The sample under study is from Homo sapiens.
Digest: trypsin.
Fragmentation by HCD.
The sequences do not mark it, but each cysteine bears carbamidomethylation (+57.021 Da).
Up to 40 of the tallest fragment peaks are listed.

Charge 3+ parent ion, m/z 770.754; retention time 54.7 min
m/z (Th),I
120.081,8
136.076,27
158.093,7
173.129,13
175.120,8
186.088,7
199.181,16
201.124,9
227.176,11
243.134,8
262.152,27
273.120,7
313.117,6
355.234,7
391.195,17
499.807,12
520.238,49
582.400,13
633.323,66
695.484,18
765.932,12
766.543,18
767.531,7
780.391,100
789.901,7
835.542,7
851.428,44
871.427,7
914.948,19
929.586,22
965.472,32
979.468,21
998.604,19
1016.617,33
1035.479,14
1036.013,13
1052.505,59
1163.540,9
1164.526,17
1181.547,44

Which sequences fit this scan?
LLQKVLAYSIESNAFIEESR
Confidence: 0.99
Lower-ranked matches: nothing close

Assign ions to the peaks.
| m/z | ion |
|---|---|
| 175.120 | y1 |
| 262.152 | y2 |
| 391.195 | y3 |
| 520.238 | y4 |
| 633.323 | y5 |
| 780.391 | y6 |
| 851.428 | y7 |
| 965.472 | y8 |
| 1052.505 | y9 |
| 1181.547 | y10 |
| 227.176 | b2 |
| 355.234 | b3 |
| 582.400 | b5 |
| 695.484 | b6 |
| 929.586 | b8 |
| 1016.617 | b9 |
| 765.932 | b14^2 |
| 158.093 | y1-NH3 |
| 1035.479 | y9-NH3 |
| 1163.540 | y10-H2O |
| 1164.526 | y10-NH3 |
| 998.604 | b9-H2O |
| 499.807 | b9-H2O^2 |
| 199.181 | a2 |
| 173.129 | int. SI-CO |
| 186.088 | int. NA |
| 201.124 | int. SI |
| 243.134 | int. IE |
| 273.120 | int. SNA |
| 120.081 | F immonium |
| 136.076 | Y immonium |

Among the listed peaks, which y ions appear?
y1, y2, y3, y4, y5, y6, y7, y8, y9 and y10.

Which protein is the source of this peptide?
Protein Smaug homolog 2 (SAMD4B, Q5PRF9), residues 104 to 123.

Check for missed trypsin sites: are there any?
n = 1; after K4.